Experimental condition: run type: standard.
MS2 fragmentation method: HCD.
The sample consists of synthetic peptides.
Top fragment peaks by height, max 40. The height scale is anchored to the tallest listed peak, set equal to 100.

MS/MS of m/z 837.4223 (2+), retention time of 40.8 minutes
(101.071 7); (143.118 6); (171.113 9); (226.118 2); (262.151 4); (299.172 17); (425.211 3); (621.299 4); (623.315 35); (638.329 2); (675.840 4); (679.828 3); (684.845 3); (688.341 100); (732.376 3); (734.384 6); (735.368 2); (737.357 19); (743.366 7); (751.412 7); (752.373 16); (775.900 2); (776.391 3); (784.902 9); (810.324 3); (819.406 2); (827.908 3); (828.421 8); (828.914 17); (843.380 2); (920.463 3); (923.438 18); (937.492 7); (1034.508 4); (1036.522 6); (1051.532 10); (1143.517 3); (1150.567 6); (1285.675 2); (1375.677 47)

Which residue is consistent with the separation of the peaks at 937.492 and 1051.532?
Spacing 114.040 -> asparagine (N), residue mass 114.043.

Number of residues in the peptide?
14 amino acid residues.

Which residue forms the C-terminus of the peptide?
S, that is, serine.

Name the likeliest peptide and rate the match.
GLQPQNLWNPTYRS
Estimated confidence: confident, 99%

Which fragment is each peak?
mz,ion
262.151,y_2
425.211,y_3
623.315,y_5
737.357,y_6
923.438,y_7
1036.522,y_8
1150.567,y_9
1375.677,y_11
688.341,y_11^2
752.373,y_12^2
171.113,b_2
299.172,b_3
638.329,b_6
751.412,b_7
937.492,b_8
1051.532,b_9
784.902,b_13^2
679.828,y_11-17^2
743.366,y_12-18^2
621.299,b_6-17
734.384,b_7-17
920.463,b_8-17
1034.508,b_9-17
775.900,b_13-18^2
776.391,b_13-17^2
143.118,a_2
828.421,precursor-18^2
828.914,precursor-17^2
226.118,int QP
101.071,immonium Q

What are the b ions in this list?
b2, b3, b6, b7, b8, b9 and b13.

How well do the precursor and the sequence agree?
Taking 837.4234 as the calculated m/z, the error equals -1.3 ppm.

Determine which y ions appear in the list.
y2, y3, y5, y6, y7, y8, y9, y11 and y12.

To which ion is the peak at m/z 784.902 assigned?
m/z 784.902 is assigned as b_13^2, that is, the first 13 residues (GLQPQNLWNPTYR), charge 2+.